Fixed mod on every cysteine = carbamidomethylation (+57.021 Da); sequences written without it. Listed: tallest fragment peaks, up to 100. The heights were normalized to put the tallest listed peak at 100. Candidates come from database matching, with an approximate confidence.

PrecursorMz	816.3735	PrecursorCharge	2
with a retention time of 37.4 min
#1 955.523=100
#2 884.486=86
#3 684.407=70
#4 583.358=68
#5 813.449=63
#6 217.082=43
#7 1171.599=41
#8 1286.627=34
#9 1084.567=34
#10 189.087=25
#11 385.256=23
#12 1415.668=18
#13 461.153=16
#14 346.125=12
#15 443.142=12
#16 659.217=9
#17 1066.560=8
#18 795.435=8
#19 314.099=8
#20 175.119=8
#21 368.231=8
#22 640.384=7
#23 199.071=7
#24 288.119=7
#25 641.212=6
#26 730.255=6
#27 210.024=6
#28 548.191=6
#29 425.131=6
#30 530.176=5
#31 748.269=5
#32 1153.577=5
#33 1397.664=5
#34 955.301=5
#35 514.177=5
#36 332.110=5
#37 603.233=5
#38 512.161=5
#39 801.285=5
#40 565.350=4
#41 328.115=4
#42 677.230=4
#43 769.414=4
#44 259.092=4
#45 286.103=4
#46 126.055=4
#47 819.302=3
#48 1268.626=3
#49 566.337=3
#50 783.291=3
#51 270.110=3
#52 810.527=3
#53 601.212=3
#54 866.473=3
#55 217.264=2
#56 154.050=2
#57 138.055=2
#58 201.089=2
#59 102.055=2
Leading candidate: SEEDSEAAETPTPLR
ID confidence: very strong
Modified residues: none; Chemical formula: C66H106N18O30; Precursor mass error: +0.1 ppm; Intensity explained: 91%; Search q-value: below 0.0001
Fragment annotation:
175.119 y_1
385.256 y_3
583.358 y_5
684.407 y_6
813.449 y_7
884.486 y_8
955.523 y_9
1084.567 y_10
1171.599 y_11
1286.627 y_12
1415.668 y_13
217.082 b_2
346.125 b_3
461.153 b_4
548.191 b_5
677.230 b_6
748.269 b_7
819.302 b_8
368.231 y_3-NH3
565.350 y_5-H2O
566.337 y_5-NH3
795.435 y_7-H2O
866.473 y_8-H2O
1066.560 y_10-H2O
1268.626 y_12-H2O
1397.664 y_13-H2O
199.071 b_2-H2O
328.115 b_3-H2O
443.142 b_4-H2O
530.176 b_5-H2O
659.217 b_6-H2O
730.255 b_7-H2O
801.285 b_8-H2O
189.087 a_2
201.089 internal EA
259.092 internal EE
270.110 internal SEA-H2O
288.119 internal SEA
314.099 internal EDS-H2O
332.110 internal EDS
102.055 imm. E

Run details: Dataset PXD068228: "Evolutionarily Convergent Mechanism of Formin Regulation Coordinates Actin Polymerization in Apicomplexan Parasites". The sample derives from Toxoplasma gondii ME49. Experimental condition: strain: ME49; extract: in-gel tryptic digest. The proteins were cleaved with trypsin. MS/MS acquired on Orbitrap Eclipse.